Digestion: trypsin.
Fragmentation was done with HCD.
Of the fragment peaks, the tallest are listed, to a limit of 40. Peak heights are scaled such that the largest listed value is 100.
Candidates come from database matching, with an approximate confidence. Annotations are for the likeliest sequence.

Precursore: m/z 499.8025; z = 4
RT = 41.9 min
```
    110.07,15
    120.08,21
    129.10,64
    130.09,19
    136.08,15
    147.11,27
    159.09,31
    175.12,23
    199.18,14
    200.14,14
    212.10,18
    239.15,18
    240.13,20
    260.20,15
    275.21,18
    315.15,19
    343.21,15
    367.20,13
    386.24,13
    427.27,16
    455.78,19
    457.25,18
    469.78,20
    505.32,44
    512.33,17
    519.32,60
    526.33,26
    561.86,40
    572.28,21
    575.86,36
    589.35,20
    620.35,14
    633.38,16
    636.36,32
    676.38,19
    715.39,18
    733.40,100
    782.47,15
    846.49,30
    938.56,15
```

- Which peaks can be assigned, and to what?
  y6 at 733.40; a2 at 129.10; b10 2+ at 519.32; b11 2+ at 575.86; W immonium at 159.09; y7 at 846.49; y1 at 147.11; b9 2+ at 469.78; y4 at 589.35; y1-NH3 at 130.09; int. WQ at 315.15; y5 at 676.38; y6-H2O at 715.39; y2 at 275.21; int. QKRV at 512.33; b7 at 782.47; b9 at 938.56; y6 2+ at 367.20; y3-NH3 at 386.24

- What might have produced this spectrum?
  VGNQKRVVGVLLGSWQKK (0.99)